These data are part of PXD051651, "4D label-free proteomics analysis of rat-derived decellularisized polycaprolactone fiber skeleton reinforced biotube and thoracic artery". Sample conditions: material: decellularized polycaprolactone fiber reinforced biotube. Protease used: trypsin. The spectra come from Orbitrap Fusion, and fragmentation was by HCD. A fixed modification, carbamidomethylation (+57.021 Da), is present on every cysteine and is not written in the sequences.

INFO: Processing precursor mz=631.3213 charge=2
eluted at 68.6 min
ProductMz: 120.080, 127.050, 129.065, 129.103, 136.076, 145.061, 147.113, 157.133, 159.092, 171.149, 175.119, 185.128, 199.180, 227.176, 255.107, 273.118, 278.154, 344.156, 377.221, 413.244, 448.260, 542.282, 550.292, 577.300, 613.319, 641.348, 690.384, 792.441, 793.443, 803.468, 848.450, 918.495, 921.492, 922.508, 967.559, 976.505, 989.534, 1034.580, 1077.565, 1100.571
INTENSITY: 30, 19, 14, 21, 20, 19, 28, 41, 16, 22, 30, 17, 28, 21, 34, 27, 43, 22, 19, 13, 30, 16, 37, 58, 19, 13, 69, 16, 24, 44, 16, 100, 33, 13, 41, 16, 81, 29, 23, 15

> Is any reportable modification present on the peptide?
No, nothing to report.

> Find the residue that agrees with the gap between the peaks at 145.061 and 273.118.
The spacing comes out at 128.057. That corresponds to glutamine (Q), residue mass 128.059.

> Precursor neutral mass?
Neutral mass = 2 × (m/z − 1.00728) = 1260.628 Da.

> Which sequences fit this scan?
GSQADLIEAVMK
Match probability: 0.90
Next best: -

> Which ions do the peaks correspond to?
147.113: y(1) +K, 278.154: y(2) +M, 377.221: y(3) +V, 448.260: y(4) +A, 577.300: y(5) +E, 690.384: y(6) +I, 803.468: y(7) +L, 918.495: y(8) +D, 989.534: y(9) +A, 145.061: b(2) +GS, 273.118: b(3) +Q, 344.156: b(4) +A, 129.103: y(1)-H2O, 1100.571: y(10)-NH3, 550.292: y(10)-H2O^2, 127.050: b(2)-H2O, 255.107: b(3)-H2O, 199.180: internal LI-CO, 227.176: internal LI

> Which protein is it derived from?
Poly (ADP-ribose) polymerase family, member 9 (Parp9, A0A8I6AD67), residues 660 to 671.

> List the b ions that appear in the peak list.
b2, b3 and b4.

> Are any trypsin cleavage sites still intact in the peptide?
No, none.